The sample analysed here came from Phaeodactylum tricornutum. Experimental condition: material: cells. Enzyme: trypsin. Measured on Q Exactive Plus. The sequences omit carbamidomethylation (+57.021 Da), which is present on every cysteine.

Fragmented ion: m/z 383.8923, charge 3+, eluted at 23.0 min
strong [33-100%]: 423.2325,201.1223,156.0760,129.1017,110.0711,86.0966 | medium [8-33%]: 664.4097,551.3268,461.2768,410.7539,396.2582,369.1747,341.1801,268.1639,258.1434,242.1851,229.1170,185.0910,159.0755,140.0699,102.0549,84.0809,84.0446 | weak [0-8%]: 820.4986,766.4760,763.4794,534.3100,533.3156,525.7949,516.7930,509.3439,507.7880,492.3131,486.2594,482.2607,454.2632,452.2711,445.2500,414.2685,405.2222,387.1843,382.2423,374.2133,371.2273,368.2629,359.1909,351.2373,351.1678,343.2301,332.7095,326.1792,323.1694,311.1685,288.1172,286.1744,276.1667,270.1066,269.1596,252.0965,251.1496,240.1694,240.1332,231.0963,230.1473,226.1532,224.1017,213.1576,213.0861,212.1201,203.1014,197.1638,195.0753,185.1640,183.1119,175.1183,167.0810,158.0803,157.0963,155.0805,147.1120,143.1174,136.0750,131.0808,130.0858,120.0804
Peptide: VETGVIKPGIH
Probability correct: 99%
Modified residues: none
Molecular formula: C52H88N14O15
Mass error: -0.2 ppm
Explained intensity: 85%
Source protein: Elongation factor 1 alpha (Q5EUA2)
Location: 237-247
Measured neutral mass: 1148.655 Da
Specificity: one end was not made by the enzyme
Residues the ladder does not order: none
Ions assigned: 84.0446 (E-H2O immonium), 84.0809 (K-NH3 immonium), 86.0966 (L/I immonium), 102.0549 (E immonium), 110.0711 (H immonium), 129.1017 (int GV-CO), 131.0808 (int TG-CO), 155.0805 (int PG), 156.0760 (y1), 157.0963 (int GV), 159.0755 (int TG), 185.1640 (int VI-CO), 201.1223 (a2), 203.1014 (int ET-CO), 212.1201 (y4 2+), 213.0861 (int ET-H2O), 213.1576 (int VI), 226.1532 (int KP), 229.1170 (b2), 231.0963 (int ET), 240.1332 (int TGV-H2O), 242.1851 (int IK), 251.1496 (y2-H2O), 258.1434 (int TGV), 268.1639 (int PGI), 269.1596 (y2), 270.1066 (int ETG-H2O), 276.1667 (y5 2+), 288.1172 (int ETG), 326.1792 (y3), 332.7095 (y6 2+), 359.1909 (a4), 369.1747 (b4-H2O), 371.2273 (int TGVI), 382.2423 (y7 2+), 387.1843 (b4), 396.2582 (int IKPG), 405.2222 (y4-H2O), 410.7539 (y8 2+), 423.2325 (y4), 452.2711 (y9-H2O 2+), 461.2768 (y9 2+), 516.7930 (y10-H2O 2+), 525.7949 (y10 2+), 551.3268 (y5), 664.4097 (y6), 763.4794 (y7), 820.4986 (y8)